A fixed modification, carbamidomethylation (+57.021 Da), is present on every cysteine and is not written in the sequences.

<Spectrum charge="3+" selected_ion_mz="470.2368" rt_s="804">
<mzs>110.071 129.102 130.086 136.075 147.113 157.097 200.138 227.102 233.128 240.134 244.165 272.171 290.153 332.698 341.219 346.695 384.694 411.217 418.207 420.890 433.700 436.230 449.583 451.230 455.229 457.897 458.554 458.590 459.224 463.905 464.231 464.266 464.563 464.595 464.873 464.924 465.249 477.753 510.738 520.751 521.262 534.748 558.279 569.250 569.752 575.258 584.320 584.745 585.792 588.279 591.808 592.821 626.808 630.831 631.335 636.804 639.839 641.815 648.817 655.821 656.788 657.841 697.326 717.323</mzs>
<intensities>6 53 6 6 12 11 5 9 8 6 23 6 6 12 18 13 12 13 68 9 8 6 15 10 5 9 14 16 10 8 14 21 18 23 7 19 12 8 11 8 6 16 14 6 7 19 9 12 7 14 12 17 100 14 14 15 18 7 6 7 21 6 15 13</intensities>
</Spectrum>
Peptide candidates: {"GVHRELESCPPK": "99%"}
Mods: only the fixed ones | Molecular formula: C59H97N19O19S | Calculated mass: 1407.6929 Da | Matched intensity: 46% | Measured neutral mass: 1407.689 Da
Fragment ions: 147.11 [y_1]; 244.17 [y_2]; 341.22 [y_3]; 588.28 [y_5]; 717.32 [y_6]; 558.28 [y_9²⁺]; 626.81 [y_10²⁺]; 418.21 [y_10³⁺]; 451.23 [y_11³⁺]; 157.10 [b_2]; 290.15 [b_5²⁺]; 346.70 [b_6²⁺]; 411.22 [b_7²⁺]; 534.75 [b_9²⁺]; 130.09 [y_1-NH3]; 129.10 [a_2]; 464.23 [parent-H2O³⁺]; 464.56 [parent-NH3³⁺]; 110.07 [imm H]

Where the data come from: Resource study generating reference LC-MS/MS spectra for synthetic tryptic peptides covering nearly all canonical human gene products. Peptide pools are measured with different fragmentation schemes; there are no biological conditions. Sample conditions: run type: standard. Precursor fragmentation: HCD. The sample consists of synthetic peptides.